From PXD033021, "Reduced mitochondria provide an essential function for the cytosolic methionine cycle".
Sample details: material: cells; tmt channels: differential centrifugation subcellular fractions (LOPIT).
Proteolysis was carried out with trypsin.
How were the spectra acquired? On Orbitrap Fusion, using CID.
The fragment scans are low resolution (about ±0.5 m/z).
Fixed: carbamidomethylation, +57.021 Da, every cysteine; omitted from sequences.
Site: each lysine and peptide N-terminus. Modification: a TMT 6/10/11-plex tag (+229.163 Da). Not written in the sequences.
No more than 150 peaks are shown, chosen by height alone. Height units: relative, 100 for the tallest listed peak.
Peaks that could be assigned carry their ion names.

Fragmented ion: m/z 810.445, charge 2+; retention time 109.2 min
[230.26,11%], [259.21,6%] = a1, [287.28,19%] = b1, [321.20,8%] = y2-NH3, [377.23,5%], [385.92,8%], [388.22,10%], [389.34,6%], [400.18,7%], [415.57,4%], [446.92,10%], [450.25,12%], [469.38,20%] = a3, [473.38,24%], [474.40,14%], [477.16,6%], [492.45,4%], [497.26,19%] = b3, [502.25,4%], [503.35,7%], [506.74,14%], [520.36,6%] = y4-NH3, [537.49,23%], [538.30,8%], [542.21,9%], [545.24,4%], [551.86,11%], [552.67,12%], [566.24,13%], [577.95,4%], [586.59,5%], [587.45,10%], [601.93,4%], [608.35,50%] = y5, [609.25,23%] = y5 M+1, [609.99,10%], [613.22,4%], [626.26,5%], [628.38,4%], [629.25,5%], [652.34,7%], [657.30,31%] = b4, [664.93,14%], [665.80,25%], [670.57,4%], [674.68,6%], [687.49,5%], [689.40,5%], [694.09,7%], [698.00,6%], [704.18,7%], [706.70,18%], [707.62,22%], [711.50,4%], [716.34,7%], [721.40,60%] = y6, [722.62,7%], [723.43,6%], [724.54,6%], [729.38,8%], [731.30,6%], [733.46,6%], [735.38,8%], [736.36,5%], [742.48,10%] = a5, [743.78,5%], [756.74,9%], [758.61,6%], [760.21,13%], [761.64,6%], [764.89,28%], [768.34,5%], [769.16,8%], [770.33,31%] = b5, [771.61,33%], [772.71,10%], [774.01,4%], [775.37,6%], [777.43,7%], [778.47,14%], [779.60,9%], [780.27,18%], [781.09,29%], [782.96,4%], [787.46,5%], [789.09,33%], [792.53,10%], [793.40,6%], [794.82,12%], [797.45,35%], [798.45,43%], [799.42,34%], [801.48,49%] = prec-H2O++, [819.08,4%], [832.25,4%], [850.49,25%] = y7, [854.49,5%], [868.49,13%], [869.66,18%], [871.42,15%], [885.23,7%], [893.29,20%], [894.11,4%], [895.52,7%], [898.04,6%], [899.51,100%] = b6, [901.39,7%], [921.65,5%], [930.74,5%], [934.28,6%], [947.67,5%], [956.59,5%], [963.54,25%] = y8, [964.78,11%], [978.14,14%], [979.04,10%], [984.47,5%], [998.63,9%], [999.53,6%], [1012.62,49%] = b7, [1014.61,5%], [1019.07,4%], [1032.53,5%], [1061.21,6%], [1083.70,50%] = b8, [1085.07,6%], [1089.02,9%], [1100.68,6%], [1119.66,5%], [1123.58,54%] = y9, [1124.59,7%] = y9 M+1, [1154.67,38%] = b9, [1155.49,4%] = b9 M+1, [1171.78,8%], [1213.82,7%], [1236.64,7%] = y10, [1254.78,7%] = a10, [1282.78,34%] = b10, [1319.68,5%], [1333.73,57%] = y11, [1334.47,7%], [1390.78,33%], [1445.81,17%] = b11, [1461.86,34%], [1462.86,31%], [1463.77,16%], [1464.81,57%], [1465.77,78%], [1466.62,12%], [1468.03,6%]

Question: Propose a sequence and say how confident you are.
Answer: GPICLELAAQYR
Confidence: 0.99
Other contenders: nothing close